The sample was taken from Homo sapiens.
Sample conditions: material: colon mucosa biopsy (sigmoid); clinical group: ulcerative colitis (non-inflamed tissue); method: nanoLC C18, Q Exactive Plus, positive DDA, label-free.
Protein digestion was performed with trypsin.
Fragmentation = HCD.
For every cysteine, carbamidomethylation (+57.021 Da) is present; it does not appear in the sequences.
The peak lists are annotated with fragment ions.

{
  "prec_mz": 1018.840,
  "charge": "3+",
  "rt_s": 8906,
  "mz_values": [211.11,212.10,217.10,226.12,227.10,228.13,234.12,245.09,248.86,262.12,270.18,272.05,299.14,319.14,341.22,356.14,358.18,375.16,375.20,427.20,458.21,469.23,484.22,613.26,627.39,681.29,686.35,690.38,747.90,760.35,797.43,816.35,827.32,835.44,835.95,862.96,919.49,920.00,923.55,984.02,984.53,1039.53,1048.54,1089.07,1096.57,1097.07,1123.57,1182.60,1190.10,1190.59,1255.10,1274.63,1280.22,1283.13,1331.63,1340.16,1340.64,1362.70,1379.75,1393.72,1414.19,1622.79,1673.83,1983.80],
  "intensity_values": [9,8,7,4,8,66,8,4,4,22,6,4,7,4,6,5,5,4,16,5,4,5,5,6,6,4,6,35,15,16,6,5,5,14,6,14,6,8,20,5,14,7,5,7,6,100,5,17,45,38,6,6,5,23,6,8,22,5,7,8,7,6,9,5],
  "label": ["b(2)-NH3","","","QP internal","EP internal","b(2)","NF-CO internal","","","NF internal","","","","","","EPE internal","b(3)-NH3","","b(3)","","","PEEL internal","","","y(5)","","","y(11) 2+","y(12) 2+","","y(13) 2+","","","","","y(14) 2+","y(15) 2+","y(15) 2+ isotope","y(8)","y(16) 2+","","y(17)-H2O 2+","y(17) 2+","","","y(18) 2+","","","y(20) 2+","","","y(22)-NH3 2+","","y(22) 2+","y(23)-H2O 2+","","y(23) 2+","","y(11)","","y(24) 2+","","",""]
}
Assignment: LNFN[+0.9840]GEGEPEELMVDNWRPAQPLKNR (prob. 0.60) / LNFNGEGEPEELMVDNWRPAQPLKNR as its M+1 isotope (prob. 0.30)
Protein match: Carbonic anhydrase 2 (CA2, P00918) | Position in protein: 228-253 | Precursor neutral mass: 3053.498 Da